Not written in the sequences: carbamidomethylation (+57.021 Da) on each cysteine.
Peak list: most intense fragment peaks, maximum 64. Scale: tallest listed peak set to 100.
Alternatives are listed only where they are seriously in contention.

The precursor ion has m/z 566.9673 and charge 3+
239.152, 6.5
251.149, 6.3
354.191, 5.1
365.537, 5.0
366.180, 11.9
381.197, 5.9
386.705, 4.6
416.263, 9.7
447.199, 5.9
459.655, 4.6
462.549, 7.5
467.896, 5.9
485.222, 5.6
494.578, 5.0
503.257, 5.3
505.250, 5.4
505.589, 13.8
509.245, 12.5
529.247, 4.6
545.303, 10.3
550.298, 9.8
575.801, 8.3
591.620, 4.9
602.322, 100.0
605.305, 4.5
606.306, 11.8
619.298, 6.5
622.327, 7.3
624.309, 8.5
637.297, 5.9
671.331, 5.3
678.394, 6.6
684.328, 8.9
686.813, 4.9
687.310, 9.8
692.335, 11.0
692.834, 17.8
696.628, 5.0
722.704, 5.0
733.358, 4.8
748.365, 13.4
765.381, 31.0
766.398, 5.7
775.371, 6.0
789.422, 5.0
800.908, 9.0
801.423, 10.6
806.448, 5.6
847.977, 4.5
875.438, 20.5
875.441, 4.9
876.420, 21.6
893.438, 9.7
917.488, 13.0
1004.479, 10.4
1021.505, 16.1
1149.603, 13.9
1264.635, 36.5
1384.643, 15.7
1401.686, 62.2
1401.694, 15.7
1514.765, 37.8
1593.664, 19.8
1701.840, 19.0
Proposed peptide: AIIHDKQQYGEGLAR (confident, 99%)
Chemical formula: C74H119N23O23
Monoisotopic mass: 1697.8849 Da
Mass error: -2.8 ppm
Share of listed intensity explained: 65%
Cleavages seen: 10 of 14
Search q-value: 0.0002
Organism: Escherichia coli
Residues whose order the peaks leave open: A1-I2, G12-R15
Annotated peaks:
239.152, 6.5 = n/a
251.149, 6.3 = int. IH
354.191, 5.1 = n/a
365.537, 5.0 = n/a
366.180, 11.9 = int. IHD
381.197, 5.9 = n/a
386.705, 4.6 = n/a
416.263, 9.7 = y4
447.199, 5.9 = n/a
459.655, 4.6 = n/a
462.549, 7.5 = n/a
467.896, 5.9 = n/a
485.222, 5.6 = n/a
494.578, 5.0 = n/a
503.257, 5.3 = n/a
505.250, 5.4 = n/a
505.589, 13.8 = n/a
509.245, 12.5 = int. HDKQ
529.247, 4.6 = n/a
545.303, 10.3 = y5
550.298, 9.8 = b5
575.801, 8.3 = n/a
591.620, 4.9 = n/a
602.322, 100.0 = y6
605.305, 4.5 = n/a
606.306, 11.8 = n/a
619.298, 6.5 = n/a
622.327, 7.3 = n/a
624.309, 8.5 = y11-NH3 2+
637.297, 5.9 = n/a
671.331, 5.3 = n/a
678.394, 6.6 = b6
684.328, 8.9 = n/a
686.813, 4.9 = n/a
687.310, 9.8 = n/a
692.335, 11.0 = y12-H2O 2+
692.834, 17.8 = y12-NH3 2+
696.628, 5.0 = n/a
722.704, 5.0 = n/a
733.358, 4.8 = n/a
748.365, 13.4 = y7-NH3
765.381, 31.0 = y7
766.398, 5.7 = n/a
775.371, 6.0 = n/a
789.422, 5.0 = b7-NH3
800.908, 9.0 = n/a
801.423, 10.6 = n/a
806.448, 5.6 = b7
847.977, 4.5 = n/a
875.438, 20.5 = y8-H2O
875.441, 4.9 = n/a
876.420, 21.6 = y8-NH3
893.438, 9.7 = y8
917.488, 13.0 = b8-NH3
1004.479, 10.4 = y9-NH3
1021.505, 16.1 = y9
1149.603, 13.9 = y10
1264.635, 36.5 = y11
1384.643, 15.7 = y12-NH3
1401.686, 62.2 = y12
1401.694, 15.7 = n/a
1514.765, 37.8 = y13
1593.664, 19.8 = n/a
1701.840, 19.0 = n/a

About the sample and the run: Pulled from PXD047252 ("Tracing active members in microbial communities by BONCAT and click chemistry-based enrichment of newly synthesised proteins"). Organisms in this study: Saccharomyces cerevisiae and Escherichia coli str. K-12 substr. W3110. Conditions of this sample: extract: newly synthesised protein eluate (amino acid-blocked streptavidin beads). Cleavage enzyme: trypsin. The instrument was Bruker Daltonics timsTOF series.